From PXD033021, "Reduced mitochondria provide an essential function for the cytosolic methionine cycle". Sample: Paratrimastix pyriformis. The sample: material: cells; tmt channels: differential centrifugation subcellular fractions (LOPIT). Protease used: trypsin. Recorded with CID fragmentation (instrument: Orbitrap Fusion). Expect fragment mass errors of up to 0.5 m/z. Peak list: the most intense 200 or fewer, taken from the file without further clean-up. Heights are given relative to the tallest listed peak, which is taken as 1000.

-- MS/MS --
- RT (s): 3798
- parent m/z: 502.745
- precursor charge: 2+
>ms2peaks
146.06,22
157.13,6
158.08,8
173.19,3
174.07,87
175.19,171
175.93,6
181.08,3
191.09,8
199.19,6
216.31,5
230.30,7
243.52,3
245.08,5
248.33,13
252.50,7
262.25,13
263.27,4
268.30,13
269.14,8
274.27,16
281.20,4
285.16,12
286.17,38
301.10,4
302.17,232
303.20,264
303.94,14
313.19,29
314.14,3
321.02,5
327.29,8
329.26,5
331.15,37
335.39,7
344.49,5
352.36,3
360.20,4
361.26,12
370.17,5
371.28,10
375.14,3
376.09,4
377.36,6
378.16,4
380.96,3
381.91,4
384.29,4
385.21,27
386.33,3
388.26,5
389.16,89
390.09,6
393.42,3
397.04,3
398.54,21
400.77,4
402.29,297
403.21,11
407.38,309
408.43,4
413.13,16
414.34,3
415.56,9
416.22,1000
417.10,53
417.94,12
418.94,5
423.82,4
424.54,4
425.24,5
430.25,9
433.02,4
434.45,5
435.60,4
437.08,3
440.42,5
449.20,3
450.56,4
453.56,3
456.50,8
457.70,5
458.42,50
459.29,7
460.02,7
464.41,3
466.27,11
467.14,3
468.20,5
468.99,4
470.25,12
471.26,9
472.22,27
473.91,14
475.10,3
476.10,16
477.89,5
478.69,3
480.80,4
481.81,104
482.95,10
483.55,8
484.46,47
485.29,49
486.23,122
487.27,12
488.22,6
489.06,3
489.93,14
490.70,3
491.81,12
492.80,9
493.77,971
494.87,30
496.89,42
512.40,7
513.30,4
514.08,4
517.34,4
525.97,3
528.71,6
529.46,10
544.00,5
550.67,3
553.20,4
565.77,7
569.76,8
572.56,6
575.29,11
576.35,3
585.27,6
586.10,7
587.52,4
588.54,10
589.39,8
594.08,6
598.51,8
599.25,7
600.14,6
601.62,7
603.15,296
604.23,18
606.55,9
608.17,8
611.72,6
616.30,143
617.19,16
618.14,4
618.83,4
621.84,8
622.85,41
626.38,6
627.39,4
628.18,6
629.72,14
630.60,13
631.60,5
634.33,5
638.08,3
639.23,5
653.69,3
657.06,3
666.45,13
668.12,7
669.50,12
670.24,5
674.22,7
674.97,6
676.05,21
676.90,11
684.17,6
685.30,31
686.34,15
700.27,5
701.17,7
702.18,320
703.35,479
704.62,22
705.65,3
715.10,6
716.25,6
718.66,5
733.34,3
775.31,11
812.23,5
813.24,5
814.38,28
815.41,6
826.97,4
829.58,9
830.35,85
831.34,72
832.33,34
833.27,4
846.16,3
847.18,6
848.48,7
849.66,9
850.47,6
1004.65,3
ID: (ac)-MQSDVVQR (99%)
Chemical formula: C40H69N13O15S; Theoretical neutral mass: 1003.4757 Da; Matched intensity: 75%; Bond coverage: 6 of 7; Source protein: Elongation of fatty acids protein (PAPYR_3943, A0ABQ8UQA1); Protein positions: 1-8; Organism: Paratrimastix pyriformis; Observed mass: 1003.475 Da
Fragment ions: a1+ (146.06), b1+ (174.07), y1+ (175.19), y2-NH3+ (286.17), b2+ (302.17), y2+ (303.20), y3-NH3+ (385.21), y3-NH3+ isotope (386.33), b3+ (389.16), b3+ isotope (390.09), y3+ (402.29), y3+ isotope (403.21), y7-H2O++ (407.38), y7++ (416.22), b4-H2O+ (486.23), b4-H2O+ isotope (487.27), p-H2O++ (493.77), b5+ (603.15), b5+ isotope (604.23), y5+ (616.30), y5+ isotope (617.19), b6+ (702.18), y6+ (703.35), y7-NH3+ (814.38), y7-NH3+ isotope (815.41), b7+ (830.35)